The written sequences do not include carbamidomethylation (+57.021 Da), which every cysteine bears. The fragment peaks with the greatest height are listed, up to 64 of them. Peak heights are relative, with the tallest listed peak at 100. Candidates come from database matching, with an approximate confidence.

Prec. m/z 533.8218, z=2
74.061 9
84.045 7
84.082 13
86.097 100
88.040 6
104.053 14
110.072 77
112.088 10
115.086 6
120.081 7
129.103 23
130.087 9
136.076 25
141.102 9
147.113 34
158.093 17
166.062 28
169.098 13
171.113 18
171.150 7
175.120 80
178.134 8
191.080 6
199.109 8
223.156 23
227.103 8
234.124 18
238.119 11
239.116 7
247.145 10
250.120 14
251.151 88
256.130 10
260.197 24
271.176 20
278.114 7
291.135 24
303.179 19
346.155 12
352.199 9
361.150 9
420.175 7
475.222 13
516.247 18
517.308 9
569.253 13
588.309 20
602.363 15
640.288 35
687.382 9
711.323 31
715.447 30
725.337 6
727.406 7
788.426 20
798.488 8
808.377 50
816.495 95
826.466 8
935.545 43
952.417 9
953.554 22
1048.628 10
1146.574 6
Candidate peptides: {"LHTLLQSVR": "99%"}
Molecular formula: C47H83N15O13
Matched intensity: 48%
Bonds covered: 5 of 8
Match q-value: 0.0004
Protein match: Uncharacterized protein (SRIMR7_12680, A0ABY3YYD3)
Position in protein: 13-21
Taxon: Streptomyces rimosus
Neutral mass: 1065.629 Da
Residues whose order the peaks leave open: L5-V8
Annotated peaks:
74.06	immonium T
84.05	immonium Q-NH3
86.10	immonium L/I
110.07	immonium H
112.09	immonium R-NH3
158.09	y1-NH3+
175.12	y1+
223.16	a2+
239.12	int(HT)
251.15	b2+
352.20	b3+
602.36	y5+
715.45	y6+
798.49	y7-H2O+
816.50	y7+
935.55	y8-H2O+
953.55	y8+

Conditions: The sample under study is from Streptomyces rimosus subsp. rimosus. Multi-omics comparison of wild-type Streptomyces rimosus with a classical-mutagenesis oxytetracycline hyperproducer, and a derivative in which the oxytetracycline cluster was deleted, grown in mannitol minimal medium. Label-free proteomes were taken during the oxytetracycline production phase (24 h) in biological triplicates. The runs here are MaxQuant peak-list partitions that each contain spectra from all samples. The proteins had been digested by trypsin. Instrument used: Q Exactive HF. Processing: isotope clusters collapsed and converted to charge 1; other peaks left as measured.